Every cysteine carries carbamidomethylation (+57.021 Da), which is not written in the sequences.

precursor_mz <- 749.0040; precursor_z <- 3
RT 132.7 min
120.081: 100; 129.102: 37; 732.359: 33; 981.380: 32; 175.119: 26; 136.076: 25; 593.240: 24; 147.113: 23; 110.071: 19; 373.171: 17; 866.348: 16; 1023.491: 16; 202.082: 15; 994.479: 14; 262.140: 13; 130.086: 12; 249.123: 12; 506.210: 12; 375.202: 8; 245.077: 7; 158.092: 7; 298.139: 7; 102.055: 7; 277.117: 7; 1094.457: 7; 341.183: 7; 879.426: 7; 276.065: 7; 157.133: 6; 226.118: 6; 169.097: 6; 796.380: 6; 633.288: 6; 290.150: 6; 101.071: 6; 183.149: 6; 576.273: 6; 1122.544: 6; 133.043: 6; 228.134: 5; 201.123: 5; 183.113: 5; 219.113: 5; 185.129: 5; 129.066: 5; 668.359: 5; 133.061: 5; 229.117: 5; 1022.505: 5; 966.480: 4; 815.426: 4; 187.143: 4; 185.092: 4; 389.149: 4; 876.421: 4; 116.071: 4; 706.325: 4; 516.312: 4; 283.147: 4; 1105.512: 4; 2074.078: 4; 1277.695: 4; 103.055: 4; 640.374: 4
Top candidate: KM(ox)VEEVFSNAIDCLSDEDK (secure)
Mods: oxidation on M2 | Molecular formula: C93H149N23O37S2 | Theoretical neutral mass: 2243.9926 Da | Precursor mass error: -1.1 ppm | Share of listed intensity explained: 63% | Bond coverage: 12 of 18 | Species: Homo sapiens | Residues the ladder does not order: K1-V3, S8-A10, D16-E17
Peaks accounted for: Imm-E at 102.06, Imm-F at 120.08, y1-H2O at 129.10, y1-NH3 at 130.09, Imm-C(cam) at 133.04, y1 at 147.11, int(AI-CO) at 157.13, int(LS-H2O) at 183.11, int(AI) at 185.13, int(LS) at 201.12, int(SN) at 202.08, int(VE) at 229.12, int(DE) at 245.08, y2 at 262.14, int(DC) at 276.07, y3-H2O at 373.17, b3 at 375.20, int(IDC) at 389.15, y4 at 506.21, b10++ at 576.27, y5 at 593.24, b5 at 633.29, b6-CH4SO at 668.36, y6 at 706.33, b6 at 732.36, b7-CH4SO at 815.43, y7 at 866.35, b7 at 879.43, y8 at 981.38, y9 at 1094.46

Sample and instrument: Species of origin: Homo sapiens. Experimental condition: strain: HUVEC (primary human umbilical vein endothelial cells); material: endothelial cells; treatment: interleukin 1-beta; extract: nuclear protein fraction; method: label-free DDA, Q Exactive. The proteins underwent trypsin digestion. Precursor fragmentation: HCD.